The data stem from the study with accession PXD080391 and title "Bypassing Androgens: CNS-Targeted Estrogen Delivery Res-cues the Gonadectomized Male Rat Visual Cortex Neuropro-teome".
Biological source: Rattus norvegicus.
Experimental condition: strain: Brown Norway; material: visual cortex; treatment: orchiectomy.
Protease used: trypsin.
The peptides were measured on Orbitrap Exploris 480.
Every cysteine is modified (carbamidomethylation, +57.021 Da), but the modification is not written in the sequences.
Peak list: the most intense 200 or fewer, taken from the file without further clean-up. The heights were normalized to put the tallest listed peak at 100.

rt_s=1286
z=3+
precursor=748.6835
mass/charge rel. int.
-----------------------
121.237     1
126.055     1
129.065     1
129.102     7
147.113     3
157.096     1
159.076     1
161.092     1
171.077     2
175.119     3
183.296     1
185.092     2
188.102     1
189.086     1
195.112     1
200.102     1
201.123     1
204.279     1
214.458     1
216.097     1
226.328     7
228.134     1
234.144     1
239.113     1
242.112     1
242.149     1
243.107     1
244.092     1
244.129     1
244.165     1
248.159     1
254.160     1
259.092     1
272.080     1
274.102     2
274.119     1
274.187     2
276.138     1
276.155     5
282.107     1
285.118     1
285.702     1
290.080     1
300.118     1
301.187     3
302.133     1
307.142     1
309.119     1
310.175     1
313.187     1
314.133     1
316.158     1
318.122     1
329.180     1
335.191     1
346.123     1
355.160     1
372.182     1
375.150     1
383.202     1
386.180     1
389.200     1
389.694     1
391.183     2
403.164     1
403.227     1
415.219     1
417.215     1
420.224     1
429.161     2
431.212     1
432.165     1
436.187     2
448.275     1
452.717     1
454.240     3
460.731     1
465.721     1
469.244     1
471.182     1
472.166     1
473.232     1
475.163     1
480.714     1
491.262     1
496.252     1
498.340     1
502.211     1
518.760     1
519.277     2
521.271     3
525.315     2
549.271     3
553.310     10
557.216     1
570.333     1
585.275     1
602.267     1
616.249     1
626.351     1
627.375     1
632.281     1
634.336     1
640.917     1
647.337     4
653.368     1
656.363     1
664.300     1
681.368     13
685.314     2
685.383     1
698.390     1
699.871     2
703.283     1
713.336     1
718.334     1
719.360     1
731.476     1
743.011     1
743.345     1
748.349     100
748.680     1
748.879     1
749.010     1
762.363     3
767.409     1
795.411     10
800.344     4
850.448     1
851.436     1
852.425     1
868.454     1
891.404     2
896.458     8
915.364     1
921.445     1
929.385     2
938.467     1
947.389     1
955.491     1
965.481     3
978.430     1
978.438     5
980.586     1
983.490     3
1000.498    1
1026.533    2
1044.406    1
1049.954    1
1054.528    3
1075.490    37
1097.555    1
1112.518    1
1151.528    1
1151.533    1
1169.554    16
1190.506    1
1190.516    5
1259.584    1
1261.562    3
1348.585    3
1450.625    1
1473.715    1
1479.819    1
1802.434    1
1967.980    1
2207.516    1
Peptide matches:
#1 RPEAVQNTSADPSEDQKDEK	99%
Formula: C90H146N28O39
Theoretical neutral mass: 2243.0302 Da
Precursor mass error: -0.7 ppm
Share of listed intensity explained: 49%
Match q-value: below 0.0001
From protein: cGMP-dependent 3',5'-cyclic phosphodiesterase (Pde2a, Q01062)
Observed mass: 2243.029 Da
Residues the ladder does not order: R1-P2
Peak identities:
129.102  y1-H2O
147.113  y1
157.096  internal PS-CO
159.076  internal SA
161.092  internal TS-CO
171.077  internal TS-H2O
185.092  internal PS
188.102  internal NT-CO
189.086  internal TS
216.097  internal NT
228.134  internal VQ
243.107  internal QN
244.092  internal DQ
244.129  internal KD
254.160  b2
274.102  internal SAD
276.155  y2
282.107  internal DPS-H2O
300.118  internal DPS
314.133  internal PSE
375.150  internal TSAD
383.202  b3
389.200  b7-H2O++
389.694  b7-NH3++
391.183  y3
429.161  internal DPSE
454.240  b4
480.714  y8-H2O++
518.760  b10-H2O++
519.277  y4
525.315  a5
553.310  b5
557.216  internal PSEDQ
585.275  b11++
647.337  y5
664.300  y18+++
681.368  b6
685.314  internal PSEDQK
743.011  prec-NH3+++
743.345  prec-NH3+++ M+1
748.680  prec+++
749.010  prec+++ M+1
762.363  y6
795.411  b7
891.404  y7
896.458  b8
955.491  a9
965.481  b9-H2O
978.438  y8
983.490  b9
1026.533  a10
1054.528  b10
1075.490  y9
1151.533  b11-H2O
1169.554  b11
1190.516  y10
1261.562  y11
1348.585  y12